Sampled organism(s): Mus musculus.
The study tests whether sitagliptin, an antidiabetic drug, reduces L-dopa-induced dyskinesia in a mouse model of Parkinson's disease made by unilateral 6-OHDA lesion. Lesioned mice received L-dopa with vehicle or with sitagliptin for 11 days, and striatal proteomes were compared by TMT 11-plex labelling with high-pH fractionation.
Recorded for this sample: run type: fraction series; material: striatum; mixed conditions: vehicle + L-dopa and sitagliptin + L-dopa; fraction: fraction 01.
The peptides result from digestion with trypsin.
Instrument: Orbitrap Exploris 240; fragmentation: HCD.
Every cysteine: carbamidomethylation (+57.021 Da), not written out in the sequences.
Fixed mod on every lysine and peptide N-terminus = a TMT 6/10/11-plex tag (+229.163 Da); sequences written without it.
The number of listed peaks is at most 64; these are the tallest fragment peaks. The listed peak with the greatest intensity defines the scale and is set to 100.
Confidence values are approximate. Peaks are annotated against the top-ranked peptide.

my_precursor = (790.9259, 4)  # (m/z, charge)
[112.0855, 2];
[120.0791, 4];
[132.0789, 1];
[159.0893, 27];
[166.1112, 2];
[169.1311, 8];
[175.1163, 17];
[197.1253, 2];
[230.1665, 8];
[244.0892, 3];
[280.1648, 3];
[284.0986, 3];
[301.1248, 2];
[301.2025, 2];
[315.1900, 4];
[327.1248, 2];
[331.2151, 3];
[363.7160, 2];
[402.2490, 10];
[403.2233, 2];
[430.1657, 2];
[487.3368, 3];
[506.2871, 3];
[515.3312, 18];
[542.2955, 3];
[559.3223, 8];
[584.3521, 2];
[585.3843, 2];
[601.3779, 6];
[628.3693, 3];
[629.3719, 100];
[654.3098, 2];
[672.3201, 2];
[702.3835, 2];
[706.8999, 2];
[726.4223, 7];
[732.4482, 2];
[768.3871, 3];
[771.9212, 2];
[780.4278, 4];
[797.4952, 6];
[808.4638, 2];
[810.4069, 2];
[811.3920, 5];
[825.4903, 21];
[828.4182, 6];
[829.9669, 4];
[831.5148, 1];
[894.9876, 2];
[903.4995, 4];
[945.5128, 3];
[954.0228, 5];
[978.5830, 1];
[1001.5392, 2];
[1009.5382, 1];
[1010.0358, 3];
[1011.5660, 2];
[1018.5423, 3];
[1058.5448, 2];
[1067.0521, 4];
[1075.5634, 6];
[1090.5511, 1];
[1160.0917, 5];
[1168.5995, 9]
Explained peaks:
  112.0855 immonium R-NH3
  120.0791 immonium F
  159.0893 immonium W
  166.1112 y(2)++
  169.1311 internal PV-CO
  175.1163 y(1)
  197.1253 internal PV
  230.1665 whole tag
  244.0892 internal NE
  280.1648 y(4)++
  301.1248 internal WN
  301.2025 b(1)
  331.2151 y(2)
  402.2490 b(2)
  430.1657 internal WNE
  487.3368 a(3)
  515.3312 b(3)
  542.2955 y(4)-NH3
  559.3223 y(4)
  585.3843 internal NLK
  601.3779 a(4)
  629.3719 b(4)
  654.3098 internal PGDVER
  706.8999 y(10)++
  726.4223 b(5)
  732.4482 internal FNLK
  771.9212 y(11)-NH3++
  780.4278 y(11)++
  797.4952 a(6)
  808.4638 b(6)-NH3
  810.4069 y(7)-H2O
  811.3920 y(7)-NH3
  825.4903 b(6)
  828.4182 y(7)
  829.9669 y(12)++
  894.9876 y(13)-NH3++
  903.4995 y(13)++
  945.5128 y(14)-NH3++
  954.0228 y(14)++
  1009.5382 y(15)-H2O++
  1010.0358 y(15)-NH3++
  1011.5660 b(7)
  1018.5423 y(15)++
  1067.0521 y(16)-NH3++
  1075.5634 y(16)++
  1160.0917 y(17)-NH3++
  1168.5995 y(17)++
Assignment: ATLNPVWNETFVFNLKPGDVERR, 99%
Chemical formula: C139[13C]8H228N36[15N]2O39; Error: -15.5 ppm; Explained intensity: 90%; Bonds covered: 17 of 22; Organism: Mus musculus; Order not fixed by the main ion series: N14-K16, P17-D19, V20-E21